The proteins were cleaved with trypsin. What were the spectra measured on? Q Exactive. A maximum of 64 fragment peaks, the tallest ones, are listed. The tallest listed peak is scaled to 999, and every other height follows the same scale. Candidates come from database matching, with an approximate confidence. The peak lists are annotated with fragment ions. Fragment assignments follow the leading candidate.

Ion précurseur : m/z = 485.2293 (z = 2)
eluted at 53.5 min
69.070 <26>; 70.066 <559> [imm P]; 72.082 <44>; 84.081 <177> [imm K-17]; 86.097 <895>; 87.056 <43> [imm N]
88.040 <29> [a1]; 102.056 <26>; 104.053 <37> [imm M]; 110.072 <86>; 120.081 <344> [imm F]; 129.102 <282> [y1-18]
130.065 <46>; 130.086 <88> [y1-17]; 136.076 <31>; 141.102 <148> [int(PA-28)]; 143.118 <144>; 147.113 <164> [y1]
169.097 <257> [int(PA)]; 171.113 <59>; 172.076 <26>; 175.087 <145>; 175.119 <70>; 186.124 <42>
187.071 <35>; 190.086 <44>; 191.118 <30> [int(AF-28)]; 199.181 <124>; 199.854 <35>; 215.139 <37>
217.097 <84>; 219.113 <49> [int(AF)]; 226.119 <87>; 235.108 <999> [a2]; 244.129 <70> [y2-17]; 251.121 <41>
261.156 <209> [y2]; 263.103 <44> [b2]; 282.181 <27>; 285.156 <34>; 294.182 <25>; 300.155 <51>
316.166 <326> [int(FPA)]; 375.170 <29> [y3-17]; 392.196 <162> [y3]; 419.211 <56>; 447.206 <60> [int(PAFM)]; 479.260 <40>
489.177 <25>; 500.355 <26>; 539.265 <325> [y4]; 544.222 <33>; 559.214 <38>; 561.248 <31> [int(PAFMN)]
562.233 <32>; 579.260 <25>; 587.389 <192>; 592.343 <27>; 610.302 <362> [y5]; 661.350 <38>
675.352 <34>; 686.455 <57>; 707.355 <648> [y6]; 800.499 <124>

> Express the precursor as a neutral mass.
(m/z − 1.00728) × 2 = 968.444 Da.

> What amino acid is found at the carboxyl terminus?
Lysine, K.

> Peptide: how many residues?
Peptide length = 8 residues.

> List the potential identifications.
DFPAFMNK (confident, 99%)
Probably mixed in: GINVSLVLR (2+, m/z 485.81): b2 171.113, y1 175.119, b3 285.156, y4 500.355, y5 587.389, y6 686.455, y7 800.499